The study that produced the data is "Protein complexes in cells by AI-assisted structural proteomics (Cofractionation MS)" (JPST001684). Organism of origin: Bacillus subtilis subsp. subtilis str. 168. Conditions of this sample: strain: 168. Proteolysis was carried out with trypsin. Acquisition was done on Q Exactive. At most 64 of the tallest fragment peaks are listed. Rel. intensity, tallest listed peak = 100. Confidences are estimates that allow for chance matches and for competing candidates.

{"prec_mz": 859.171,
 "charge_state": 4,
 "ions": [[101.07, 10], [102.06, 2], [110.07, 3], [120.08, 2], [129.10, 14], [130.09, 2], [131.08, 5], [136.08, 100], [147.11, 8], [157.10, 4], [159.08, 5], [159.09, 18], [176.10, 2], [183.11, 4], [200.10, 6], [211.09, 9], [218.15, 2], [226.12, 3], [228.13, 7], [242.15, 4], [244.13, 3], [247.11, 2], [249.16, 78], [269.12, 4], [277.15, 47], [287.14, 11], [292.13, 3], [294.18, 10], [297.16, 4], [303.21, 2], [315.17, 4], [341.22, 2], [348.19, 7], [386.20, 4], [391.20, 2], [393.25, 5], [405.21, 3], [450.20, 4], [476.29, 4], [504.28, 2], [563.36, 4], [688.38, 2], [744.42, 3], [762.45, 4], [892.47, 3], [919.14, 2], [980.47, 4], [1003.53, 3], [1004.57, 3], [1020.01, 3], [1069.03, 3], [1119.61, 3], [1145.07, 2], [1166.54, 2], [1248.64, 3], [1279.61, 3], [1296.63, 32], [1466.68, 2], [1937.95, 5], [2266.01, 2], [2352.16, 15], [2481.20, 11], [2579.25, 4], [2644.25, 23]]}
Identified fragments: {"147.11": "y1+", "294.18": "y2+", "393.25": "y3+", "563.36": "y5+", "762.45": "y7+", "1004.57": "y9+", "1119.61": "y10+", "1248.64": "y11+", "1937.95": "y16+", "2352.16": "y20+", "2481.20": "y21+", "2644.25": "y22+", "277.15": "b2+", "348.19": "b3+", "405.21": "b4+", "504.28": "b5+", "129.10": "y1-H2O+", "130.09": "y1-NH3+", "249.16": "a2+", "476.29": "a5+", "131.08": "internal SA-CO", "157.10": "internal GV", "159.08": "internal SA", "200.10": "internal AQ", "226.12": "internal GVS-H2O", "228.13": "internal AGV", "242.15": "internal LAG", "244.13": "internal GVS", "269.12": "internal SAQ-H2O", "287.14": "internal SAQ", "292.13": "internal QY", "315.17": "internal AGVS", "341.22": "internal LAGV", "386.20": "internal VSAQ", "450.20": "internal SAQY", "101.07": "Q immonium", "102.06": "E immonium", "110.07": "H immonium", "120.08": "F immonium", "136.08": "Y immonium"}
Shortlist:
- YLAGVSAQYESEVVYHNM[Oxidation]KEDLEAQGIVFK: very high
Chemical formula: C154H233N37O50S
Calculated monoisotopic mass: 3432.6548 Da
Explained intensity: 79%
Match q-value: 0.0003
From protein: Iron-sulfur cluster assembly protein SufB (sufB, O32162)
Protein positions: 115-144
Observed mass: 3432.655 Da
Stretches of unproven order: Y1-L2, S6-Q8, S11-V14, Y15-K19, L22-E23, A24-Q25, G26-I27